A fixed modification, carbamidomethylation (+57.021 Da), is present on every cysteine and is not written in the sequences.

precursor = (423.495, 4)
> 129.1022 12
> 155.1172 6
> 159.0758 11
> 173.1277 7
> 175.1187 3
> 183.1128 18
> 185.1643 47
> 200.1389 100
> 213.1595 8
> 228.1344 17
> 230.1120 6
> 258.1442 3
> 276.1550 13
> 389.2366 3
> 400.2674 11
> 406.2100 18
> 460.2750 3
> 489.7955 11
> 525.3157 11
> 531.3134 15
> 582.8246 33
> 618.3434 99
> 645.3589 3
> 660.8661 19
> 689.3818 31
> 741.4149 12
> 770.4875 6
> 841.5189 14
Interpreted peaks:
175.1187: y1 +R
400.2674: y3 +PK
770.4875: y6 +LEK
841.5189: y7 +A
489.7955: y8²⁺ +H
525.3157: y9²⁺ +A
582.8246: y10²⁺ +D
660.8661: y12²⁺ +GV
689.3818: y13²⁺ +G
213.1595: b2 +VL
185.1643: a2
Ranked matches:
- VLTGGVDAHALEKPKR, 0.99
Modified residues: none | Formula: C74H127N23O22 | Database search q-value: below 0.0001 | From protein: Transcription termination factor Rho (rho, Q88CG7) | Protein's organism: Pseudomonas putida | Observed mass: 1689.951 Da | Order taken from the database: V1-L2, G5-V6, L11-K13, P14-K15

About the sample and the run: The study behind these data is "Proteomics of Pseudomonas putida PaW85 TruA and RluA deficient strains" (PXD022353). Material from Pseudomonas putida KT2440 was analysed. Experimental condition: strain: PaW85 (KT2440 isogenic); material: whole cells; genotype: wild type; medium: M9 glucose + casamino acids; time: mid-log phase. Digest: trypsin. Acquired on LTQ Orbitrap XL.